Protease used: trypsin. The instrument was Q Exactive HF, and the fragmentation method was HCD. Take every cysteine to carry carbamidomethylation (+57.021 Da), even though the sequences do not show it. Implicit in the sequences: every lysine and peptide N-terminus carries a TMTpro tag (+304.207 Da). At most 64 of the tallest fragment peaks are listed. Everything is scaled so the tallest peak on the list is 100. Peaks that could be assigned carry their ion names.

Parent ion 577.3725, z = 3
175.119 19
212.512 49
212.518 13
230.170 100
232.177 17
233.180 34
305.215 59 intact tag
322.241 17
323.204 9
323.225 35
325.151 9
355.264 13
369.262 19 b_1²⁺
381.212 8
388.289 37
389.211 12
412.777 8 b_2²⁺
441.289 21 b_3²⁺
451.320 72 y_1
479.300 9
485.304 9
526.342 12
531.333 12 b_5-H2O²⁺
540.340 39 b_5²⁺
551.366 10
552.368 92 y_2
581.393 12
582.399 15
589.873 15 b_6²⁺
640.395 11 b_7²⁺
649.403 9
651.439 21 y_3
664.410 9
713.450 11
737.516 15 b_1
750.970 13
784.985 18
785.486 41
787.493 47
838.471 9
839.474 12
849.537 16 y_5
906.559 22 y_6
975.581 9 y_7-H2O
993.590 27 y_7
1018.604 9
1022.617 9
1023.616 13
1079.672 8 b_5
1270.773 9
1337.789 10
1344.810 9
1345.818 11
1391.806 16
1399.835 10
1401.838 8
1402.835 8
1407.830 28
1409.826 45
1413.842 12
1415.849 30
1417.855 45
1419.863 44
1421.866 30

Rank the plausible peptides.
{"KSGPTVTK": "confident"}

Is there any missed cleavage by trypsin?
The peptide has 1, after K1.

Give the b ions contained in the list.
b1, b2, b3, b5, b6 and b7.